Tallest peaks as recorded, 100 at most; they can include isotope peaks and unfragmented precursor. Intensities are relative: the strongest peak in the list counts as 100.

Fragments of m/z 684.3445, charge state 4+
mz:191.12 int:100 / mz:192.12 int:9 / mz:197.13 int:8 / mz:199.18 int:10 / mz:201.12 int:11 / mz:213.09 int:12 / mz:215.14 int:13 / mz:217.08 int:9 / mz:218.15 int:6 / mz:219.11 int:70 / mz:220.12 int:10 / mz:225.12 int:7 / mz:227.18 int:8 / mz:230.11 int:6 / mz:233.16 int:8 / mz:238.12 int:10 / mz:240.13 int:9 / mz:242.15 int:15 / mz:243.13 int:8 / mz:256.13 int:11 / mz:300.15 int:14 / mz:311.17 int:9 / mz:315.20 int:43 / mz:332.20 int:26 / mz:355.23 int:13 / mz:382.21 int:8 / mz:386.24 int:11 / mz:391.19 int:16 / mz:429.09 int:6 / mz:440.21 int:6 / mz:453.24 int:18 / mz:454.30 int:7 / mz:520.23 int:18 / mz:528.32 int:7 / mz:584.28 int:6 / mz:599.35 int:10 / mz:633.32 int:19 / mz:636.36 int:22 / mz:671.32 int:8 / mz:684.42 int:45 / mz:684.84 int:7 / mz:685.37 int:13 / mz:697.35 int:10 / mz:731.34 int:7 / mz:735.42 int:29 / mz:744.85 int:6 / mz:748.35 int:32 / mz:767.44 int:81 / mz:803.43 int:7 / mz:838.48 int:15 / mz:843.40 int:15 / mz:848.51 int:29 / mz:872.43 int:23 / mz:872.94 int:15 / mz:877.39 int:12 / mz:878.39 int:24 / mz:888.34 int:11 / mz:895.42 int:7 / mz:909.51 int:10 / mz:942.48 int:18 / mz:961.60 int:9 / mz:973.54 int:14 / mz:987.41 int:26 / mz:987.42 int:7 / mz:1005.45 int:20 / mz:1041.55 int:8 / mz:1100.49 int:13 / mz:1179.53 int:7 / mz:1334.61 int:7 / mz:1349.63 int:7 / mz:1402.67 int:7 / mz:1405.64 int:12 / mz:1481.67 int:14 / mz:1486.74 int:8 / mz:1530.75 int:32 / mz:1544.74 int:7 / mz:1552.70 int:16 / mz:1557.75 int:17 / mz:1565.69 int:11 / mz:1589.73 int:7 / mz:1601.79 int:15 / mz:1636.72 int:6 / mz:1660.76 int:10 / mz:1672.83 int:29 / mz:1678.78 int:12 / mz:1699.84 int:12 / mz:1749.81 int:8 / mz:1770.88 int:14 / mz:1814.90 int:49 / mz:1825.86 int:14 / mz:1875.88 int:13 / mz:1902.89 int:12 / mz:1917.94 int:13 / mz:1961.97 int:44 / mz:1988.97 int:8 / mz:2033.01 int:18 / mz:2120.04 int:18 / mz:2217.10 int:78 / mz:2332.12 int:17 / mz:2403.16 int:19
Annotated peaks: no assignments
Top hit: no confident match
Neutral mass: 2733.349 Da

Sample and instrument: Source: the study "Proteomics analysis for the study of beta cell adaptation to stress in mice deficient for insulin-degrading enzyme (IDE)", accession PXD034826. Taxon: Mus musculus. The study asks how deficiency of insulin-degrading enzyme (IDE) affects protein homeostasis and the unfolded protein response in pancreatic beta cells. Islets from three IDE knockout and three wild-type non-obese diabetic (NOD) mice were compared by label-free proteomics, each sample injected three times. Islets (~100 per mouse) lysed in RIPA, ethanol-precipitated, reduced/alkylated (TCEP/CAA), trypsin digested; nanoLC on 50 cm C18 column, 180 min gradient, Q Exactive Plus, top-10 data-dependent HCD, triplicate injections. Sample details: strain: NOD; material: pancreatic islets. The proteins had been digested by trypsin. Note that fragments of known charge are reported as if singly charged.